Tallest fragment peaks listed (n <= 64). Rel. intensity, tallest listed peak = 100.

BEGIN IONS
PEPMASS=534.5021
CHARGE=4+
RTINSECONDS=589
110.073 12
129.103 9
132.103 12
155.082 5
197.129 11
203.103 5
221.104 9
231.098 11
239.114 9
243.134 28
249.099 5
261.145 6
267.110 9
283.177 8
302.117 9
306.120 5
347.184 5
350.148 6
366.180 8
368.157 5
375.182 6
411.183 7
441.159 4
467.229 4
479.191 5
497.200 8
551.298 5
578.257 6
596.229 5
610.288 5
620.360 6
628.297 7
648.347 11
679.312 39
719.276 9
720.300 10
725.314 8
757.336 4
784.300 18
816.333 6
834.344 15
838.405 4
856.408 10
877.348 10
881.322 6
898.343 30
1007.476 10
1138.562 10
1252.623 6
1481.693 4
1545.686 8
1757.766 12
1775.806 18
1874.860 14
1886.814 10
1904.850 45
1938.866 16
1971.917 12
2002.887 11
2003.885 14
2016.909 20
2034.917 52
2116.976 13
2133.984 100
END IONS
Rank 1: VPGM[+15.9949]HTEDNPGKVEHTEEL
Probability: 95%
Chemical formula: C89H139N25O34S | Calculated monoisotopic mass: 2133.9637 Da | Precursor mass error: +7.3 ppm | Intensity explained: 34% | Cleavages seen: 9 of 18 | Protein's organism: Homo sapiens | Measured neutral mass: 2133.979 Da
Marked peaks:
679.31 y18+++
243.13 y2-H2O+
1938.87 y17+
2003.89 b18+
1874.86 b17+
1971.92 y18-CH4SO+
110.07 Imm-H
132.10 y1+
197.13 b2+
648.35 int(PGKVEH)
1138.56 y10+
856.41 y7+
302.12 int(PGM[+15.9949])
366.18 int(VEH)
283.18 int(PGK)
497.20 int(EHTE)
628.30 y5+
350.15 int(HTE-H2O)
1252.62 y11+
261.15 y2+
610.29 y5-H2O+
368.16 int(HTE)
838.41 y7-H2O+
757.34 y6+
467.23 int(VEHT)

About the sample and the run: Species: Homo sapiens. HLA-DQ affinity purification with SPVL3 antibody from cell pellets, acid elution, offline C18 RP-HPLC fractionation at pH 2 (2-min fractions), with iRT peptides added; nanoLC C18 gradient, TripleTOF 5600, positive mode IDA with CID. Sample conditions: run type: fraction series; strain: IHW09090; material: HLA-homozygous B lymphoblastoid cells; medium: RPMI with 15% fetal bovine serum and sodium pyruvate; extract: HLA-DQ-bound peptides (SPVL3 antibody affinity eluate); fraction: RP-HPLC fraction 18. Which protease was used? None; the peptides were measured undigested. Instrument for these spectra: TripleTOF 5600.